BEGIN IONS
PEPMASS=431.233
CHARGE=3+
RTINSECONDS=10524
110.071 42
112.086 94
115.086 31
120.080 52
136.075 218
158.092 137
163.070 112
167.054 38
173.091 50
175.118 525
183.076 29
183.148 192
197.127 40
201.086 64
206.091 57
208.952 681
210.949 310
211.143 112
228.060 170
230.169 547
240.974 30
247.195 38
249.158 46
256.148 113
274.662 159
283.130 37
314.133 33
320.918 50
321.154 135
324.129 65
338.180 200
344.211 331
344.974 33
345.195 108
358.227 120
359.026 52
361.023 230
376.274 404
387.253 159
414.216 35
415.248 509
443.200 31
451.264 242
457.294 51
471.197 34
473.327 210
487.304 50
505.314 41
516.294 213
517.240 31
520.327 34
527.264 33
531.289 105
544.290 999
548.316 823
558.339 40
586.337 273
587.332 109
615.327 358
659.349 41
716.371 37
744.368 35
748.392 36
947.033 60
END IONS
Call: [TMT6plex]-NAEAEPLYR
Probability correct: 99%
PTMs: a TMT 6/10/11-plex tag on the N-terminus
Molecular formula: C54[13C]4H91N14[15N]O18
Backbone bonds with an ion: 8 of 8
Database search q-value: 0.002
Residues the ladder does not order: none
Ion assignments:
  544.290 b_3
  548.316 y_4
  230.169 cleaved tag
  175.118 y_1
  415.248 b_2
  615.327 b_4
  344.211 b_1
  451.264 y_3
  136.075 imm(Y)
  516.294 a_3
  338.180 y_2
  183.148 internal-PL-CO
  274.662 y_4++
  387.253 a_2
  158.092 y_1-NH3
  321.154 y_2-NH3
  211.143 internal-PL
  587.332 a_4
  531.289 y_4-NH3
  112.086 imm(R-NH3)
  201.086 internal-AE
  173.091 internal-AE-CO
  659.349 y_5-H2O
  716.371 a_5
  748.392 y_6
  744.368 b_5
  527.264 b_3-NH3
  183.076 internal-AE-H2O

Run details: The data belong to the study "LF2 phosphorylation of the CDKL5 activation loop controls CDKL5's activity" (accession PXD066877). Origin (species): Chlamydomonas reinhardtii. The sample: method: TMT 6-plex, Q Exactive Plus. Digestion enzyme: trypsin. Fragmented by HCD.